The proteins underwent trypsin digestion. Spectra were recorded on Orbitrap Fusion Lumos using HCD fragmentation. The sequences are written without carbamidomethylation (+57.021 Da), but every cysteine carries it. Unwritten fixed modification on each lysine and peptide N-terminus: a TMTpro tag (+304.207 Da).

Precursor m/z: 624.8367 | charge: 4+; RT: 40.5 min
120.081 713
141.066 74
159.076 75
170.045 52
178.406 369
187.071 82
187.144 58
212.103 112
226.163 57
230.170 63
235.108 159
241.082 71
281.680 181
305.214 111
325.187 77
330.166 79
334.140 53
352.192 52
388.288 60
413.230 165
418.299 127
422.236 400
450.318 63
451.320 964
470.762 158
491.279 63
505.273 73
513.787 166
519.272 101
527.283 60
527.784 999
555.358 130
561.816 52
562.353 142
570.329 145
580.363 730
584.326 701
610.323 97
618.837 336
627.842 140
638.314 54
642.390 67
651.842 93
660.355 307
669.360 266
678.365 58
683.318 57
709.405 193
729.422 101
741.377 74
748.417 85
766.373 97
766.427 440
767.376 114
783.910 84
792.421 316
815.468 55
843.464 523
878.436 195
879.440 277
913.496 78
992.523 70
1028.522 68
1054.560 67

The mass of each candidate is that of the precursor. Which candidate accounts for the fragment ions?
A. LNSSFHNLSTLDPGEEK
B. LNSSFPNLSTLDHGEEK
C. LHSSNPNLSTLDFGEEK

LHSSNPNLSTLDFGEEK (C). b and y ions matched in the spectrum: 6 for A, 6 for B and 20 for C.

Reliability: 0.99
Explained peaks: 527.784 [b7(2+)], 451.320 [y1], 580.363 [y2], 120.081 [imm. F], 584.326 [b8(2+)], 843.464 [b5], 766.427 [y4], 422.236 [b5(2+)], 618.837 [b9-H2O(2+)], 792.421 [b12(2+)], 669.360 [b10-H2O(2+)], 709.405 [y3], 281.680 [y2-H2O(2+)], 413.230 [b5-H2O(2+)], 470.762 [b6(2+)], 562.353 [y2-H2O], 627.842 [b9(2+)], 555.358 [b2], 418.299 [b1], 212.103 [internal-NP], 305.214 [whole tag], 729.422 [b4], 519.272 [b7-NH3(2+)], 748.417 [y4-H2O], 783.910 [b12-NH3(2+)], 187.071 [internal-GE], 330.166 [internal-TLD], 913.496 [y5], 325.187 [internal-PNL], 159.076 [internal-GE-CO], 1028.522 [y6], 642.390 [b3], 1054.560 [b7], 678.365 [b10(2+)], 226.163 [y1(2+)], 815.468 [a5], 334.140 [internal-FGE]